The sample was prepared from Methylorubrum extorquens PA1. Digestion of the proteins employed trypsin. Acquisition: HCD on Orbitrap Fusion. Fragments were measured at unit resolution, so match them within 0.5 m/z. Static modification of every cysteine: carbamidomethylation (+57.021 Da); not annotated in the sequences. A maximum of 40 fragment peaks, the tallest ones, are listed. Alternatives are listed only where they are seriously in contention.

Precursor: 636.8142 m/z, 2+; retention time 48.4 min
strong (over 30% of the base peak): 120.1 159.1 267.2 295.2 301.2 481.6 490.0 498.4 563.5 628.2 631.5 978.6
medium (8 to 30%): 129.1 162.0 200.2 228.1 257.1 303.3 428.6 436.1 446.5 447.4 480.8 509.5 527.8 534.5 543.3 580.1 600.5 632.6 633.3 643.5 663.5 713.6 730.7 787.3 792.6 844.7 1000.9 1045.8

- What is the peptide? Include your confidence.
  FFWETDKATK (prob. 0.95)

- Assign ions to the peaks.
  267.2 a(2)
978.6 y(8)
159.1 immonium W
628.2 precursor-H2O^2
295.2 b(2)
490.0 y(8)^2
563.5 y(9)^2
663.5 y(6)
792.6 y(7)
447.4 y(4)

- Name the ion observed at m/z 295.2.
  You are looking at b(2) at m/z 295.2, which corresponds to the first 2 residues (FF), charge 1+.

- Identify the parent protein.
  Glycine--tRNA ligase beta subunit (glyS, B7KUK7), residues 336 to 345.